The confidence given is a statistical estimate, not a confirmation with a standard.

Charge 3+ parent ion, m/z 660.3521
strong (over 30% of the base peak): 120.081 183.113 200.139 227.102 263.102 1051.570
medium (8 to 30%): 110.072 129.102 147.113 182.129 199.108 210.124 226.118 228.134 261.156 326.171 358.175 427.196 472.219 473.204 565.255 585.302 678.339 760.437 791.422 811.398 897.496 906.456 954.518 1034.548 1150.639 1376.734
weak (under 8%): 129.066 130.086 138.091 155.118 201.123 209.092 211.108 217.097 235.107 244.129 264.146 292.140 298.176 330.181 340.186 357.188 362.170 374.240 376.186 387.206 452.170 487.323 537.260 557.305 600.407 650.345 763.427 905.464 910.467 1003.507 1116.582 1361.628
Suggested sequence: QVFDLPEVPGHC[Carbamidomethyl]LLLNK
How sure: 0.99
Molecular formula: C90H143N23O25S | Monoisotopic mass: 1978.0346 Da | Precursor error: -0.1 ppm | Cleavages seen: 12 of 16 | Order taken from the database: Q1-V2, F3-L5, P6-E7
Fragment assignments:
- imm H, 110.072
- imm F, 120.081
- y1-H2O, 129.102
- y1-NH3, 130.086
- y1, 147.113
- int. PE-CO, 199.108
- a2, 200.139
- int. PE-H2O, 209.092
- b2-H2O, 210.124
- b2-NH3, 211.108
- int. PE, 227.102
- b2, 228.134
- int. FD-CO, 235.107
- y2-NH3, 244.129
- y2, 261.156
- int. FD, 263.102
- int. PGH, 292.140
- int. DLP, 326.171
- int. LPE, 340.186
- b3-H2O, 357.188
- b3-NH3, 358.175
- int. VFD, 362.170
- y3, 374.240
- int. FDL, 376.186
- int. C[Carbamidomethyl]LL, 387.206
- int. PGHC[Carbamidomethyl], 452.170
- b4-H2O, 472.219
- b4-NH3, 473.204
- y4, 487.323
- int. PGHC[Carbamidomethyl]L, 565.255
- b5-H2O, 585.302
- y5, 600.407
- int. PGHC[Carbamidomethyl]LL, 678.339
- y6, 760.437
- b7-H2O, 811.398
- y7, 897.496
- b8-H2O, 910.467
- y8, 954.518
- y9-NH3, 1034.548
- y9, 1051.570
- y10, 1150.639
- b12-H2O, 1361.628
- y12, 1376.734

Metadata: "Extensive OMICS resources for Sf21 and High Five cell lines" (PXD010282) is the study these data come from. The study's record names Spodoptera frugiperda and Trichoplusia ni. Protein cleavage by trypsin. Charge deconvolution was applied to those fragments whose charge was readable.